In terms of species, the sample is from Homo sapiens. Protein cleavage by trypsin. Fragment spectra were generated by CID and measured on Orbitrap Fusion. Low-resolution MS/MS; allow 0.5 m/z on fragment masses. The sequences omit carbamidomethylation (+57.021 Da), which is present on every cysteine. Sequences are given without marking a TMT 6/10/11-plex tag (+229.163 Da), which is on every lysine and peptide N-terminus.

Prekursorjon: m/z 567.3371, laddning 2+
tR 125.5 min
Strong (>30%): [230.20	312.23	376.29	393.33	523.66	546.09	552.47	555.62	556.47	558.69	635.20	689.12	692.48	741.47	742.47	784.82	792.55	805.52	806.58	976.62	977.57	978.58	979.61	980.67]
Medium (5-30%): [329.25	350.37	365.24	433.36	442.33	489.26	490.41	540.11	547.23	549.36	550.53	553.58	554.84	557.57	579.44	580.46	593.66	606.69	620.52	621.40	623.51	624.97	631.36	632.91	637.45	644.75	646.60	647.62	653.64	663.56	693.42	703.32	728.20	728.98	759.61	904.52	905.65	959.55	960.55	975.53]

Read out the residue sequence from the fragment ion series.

The uncharged mass of the precursor at m/z 567.3371 (2+) is 1132.660 Da.

y ions: C-terminus first, starting mass water plus a proton (19.018):
y ion 329.25: +310.23 = a gap (could be F + Y, or M(+15.99) + Y, in either order)
y ion 442.33: +113.08 = L/I
y ion 555.62: +113.29 = L/I
y ion 741.47: +185.85 = W
Subtracting the last y ion from MH+: 392.20 = Y with the terminal +229.16

Here is the b series, read from the N-terminus and starting from a proton (1.007):
b1 393.33: +392.32 = Y with the terminal +229.16
b2 579.44: +186.11 = W
b3 692.48: +113.04 = L/I
b4 805.52: +113.04 = L/I
b6 959.55: +154.03 = a gap (could be G + P, in either order)
Going from the last b ion to the whole peptide (MH+ minus water): 156.11 = R

Sequence with mass gaps: YWLL[gap 154.03]R. L = Leu or Ile.

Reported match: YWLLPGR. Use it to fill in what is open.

- PG: calculated 154.074, observed 154.03
Peptide mass: 1132.660 Da (calculated).

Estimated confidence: 95%
Labelled peaks: 805.52 (b4) | 555.62 (y5) | 806.58 (b4 13C) | 741.47 (y6) | 692.48 (b3) | 558.69 (parent-H2O^2) | 393.33 (b1) | 742.47 (y6 13C) | 556.47 (y5 13C) | 693.42 (b3 13C) | 959.55 (b6) | 329.25 (y3) | 579.44 (b2) | 442.33 (y4) | 960.55 (b6 13C) | 365.24 (a1)